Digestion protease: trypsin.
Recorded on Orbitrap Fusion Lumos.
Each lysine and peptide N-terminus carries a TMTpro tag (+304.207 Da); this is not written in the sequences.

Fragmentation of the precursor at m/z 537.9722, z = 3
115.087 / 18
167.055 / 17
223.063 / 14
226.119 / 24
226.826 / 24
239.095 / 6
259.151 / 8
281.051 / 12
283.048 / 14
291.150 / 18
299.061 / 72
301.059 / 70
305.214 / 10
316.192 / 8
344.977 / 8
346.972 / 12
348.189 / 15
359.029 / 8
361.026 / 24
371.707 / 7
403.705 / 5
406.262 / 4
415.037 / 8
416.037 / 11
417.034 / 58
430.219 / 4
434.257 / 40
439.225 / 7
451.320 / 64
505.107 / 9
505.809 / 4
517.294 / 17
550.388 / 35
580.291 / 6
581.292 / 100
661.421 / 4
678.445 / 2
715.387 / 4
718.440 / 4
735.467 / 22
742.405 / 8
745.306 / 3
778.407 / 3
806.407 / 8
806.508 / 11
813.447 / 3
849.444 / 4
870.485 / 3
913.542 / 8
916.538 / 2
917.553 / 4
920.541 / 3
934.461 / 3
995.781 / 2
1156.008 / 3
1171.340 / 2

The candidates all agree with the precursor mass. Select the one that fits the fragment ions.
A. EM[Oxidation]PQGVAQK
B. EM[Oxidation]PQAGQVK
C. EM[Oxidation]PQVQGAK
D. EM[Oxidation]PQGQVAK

B - EM[Oxidation]PQAGQVK. Totals of matched b and y ions: 5 for A, 9 for B, 5 for C and 5 for D.

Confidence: 99%
Labelled peaks: y(1) 451.320; y(2) 550.388; y(3) 678.445; y(4) 735.467; y(5) 806.508; b(1) 434.257; b(2) 581.292; b(4) 806.407; b(6) 934.461; y(3)-NH3 661.421; y(4)-NH3 718.440; b(2)-CH4SO 517.294; b(4)-CH4SO 742.405; b(5)-CH4SO 813.447; a(1) 406.262; a(4) 778.407; intact tag 305.214